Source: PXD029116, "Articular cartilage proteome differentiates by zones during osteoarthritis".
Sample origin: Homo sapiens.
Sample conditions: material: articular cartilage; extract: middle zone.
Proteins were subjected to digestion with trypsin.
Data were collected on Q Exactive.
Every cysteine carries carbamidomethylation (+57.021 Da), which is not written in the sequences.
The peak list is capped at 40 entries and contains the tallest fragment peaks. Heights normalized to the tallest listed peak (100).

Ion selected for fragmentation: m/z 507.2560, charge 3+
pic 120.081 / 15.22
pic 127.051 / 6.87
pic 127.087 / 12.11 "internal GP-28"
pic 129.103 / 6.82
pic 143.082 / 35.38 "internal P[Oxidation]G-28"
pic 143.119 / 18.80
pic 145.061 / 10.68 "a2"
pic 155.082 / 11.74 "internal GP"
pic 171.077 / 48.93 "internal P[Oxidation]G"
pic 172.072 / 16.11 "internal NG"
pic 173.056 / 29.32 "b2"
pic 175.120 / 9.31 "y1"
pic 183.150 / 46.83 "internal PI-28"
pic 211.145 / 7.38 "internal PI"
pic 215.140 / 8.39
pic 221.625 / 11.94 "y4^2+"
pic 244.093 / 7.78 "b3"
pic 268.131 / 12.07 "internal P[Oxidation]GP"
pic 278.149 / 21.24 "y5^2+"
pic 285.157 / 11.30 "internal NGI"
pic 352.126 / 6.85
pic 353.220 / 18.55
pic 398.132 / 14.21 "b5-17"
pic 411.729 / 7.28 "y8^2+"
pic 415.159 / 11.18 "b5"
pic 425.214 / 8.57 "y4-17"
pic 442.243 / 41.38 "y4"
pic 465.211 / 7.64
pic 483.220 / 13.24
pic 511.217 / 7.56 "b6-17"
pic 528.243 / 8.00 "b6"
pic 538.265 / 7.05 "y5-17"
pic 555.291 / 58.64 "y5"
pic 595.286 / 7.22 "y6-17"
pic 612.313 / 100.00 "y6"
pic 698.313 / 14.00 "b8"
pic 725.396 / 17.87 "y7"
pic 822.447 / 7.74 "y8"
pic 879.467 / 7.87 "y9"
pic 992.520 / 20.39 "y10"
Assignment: DGANGIP[Oxidation]GPIGP[Oxidation]P[Oxidation]GPR, probability 0.70
Neutral mass: 1518.746 Da